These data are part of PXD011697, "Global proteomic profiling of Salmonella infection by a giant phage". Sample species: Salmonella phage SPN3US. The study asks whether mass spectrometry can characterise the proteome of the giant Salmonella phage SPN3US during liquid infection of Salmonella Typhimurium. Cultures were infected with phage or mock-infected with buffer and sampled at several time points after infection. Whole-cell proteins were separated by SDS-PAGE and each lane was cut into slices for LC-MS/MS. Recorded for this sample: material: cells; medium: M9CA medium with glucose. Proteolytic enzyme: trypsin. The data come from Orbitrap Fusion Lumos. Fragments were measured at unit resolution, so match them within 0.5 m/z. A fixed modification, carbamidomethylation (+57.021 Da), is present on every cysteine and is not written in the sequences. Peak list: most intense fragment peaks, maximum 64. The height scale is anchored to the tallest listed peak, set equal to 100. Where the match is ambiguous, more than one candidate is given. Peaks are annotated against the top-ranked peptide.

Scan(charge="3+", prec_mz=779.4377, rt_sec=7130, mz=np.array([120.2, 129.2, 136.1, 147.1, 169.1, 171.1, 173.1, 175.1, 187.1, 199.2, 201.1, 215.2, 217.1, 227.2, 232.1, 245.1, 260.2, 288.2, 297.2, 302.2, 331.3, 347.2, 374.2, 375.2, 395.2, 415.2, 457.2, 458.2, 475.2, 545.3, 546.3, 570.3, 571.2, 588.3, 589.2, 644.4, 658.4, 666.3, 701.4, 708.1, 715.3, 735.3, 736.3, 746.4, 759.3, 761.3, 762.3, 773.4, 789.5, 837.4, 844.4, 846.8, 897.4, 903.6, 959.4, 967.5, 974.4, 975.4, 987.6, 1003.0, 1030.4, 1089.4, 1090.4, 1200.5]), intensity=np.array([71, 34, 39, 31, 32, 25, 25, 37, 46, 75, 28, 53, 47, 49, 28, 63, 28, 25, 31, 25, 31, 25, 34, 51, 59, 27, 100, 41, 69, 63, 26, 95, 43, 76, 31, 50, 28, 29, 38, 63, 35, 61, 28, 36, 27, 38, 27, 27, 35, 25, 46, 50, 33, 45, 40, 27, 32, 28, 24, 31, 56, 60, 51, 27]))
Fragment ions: 175.1 (y1+ +R), 789.5 (y14++), 903.6 (y16++ +LD), 967.5 (y17++ +Q), 1003.0 (y18++ +A), 644.4 (b6+), 759.3 (b7+ +D), 959.4 (b9+ +AQ(deam)), 1030.4 (b10+ +A), 120.2 (imm. F)
Candidates, best first:
  FSPAQLDAQ(deam)ALIDLLRPLTPR 60%
  other 40%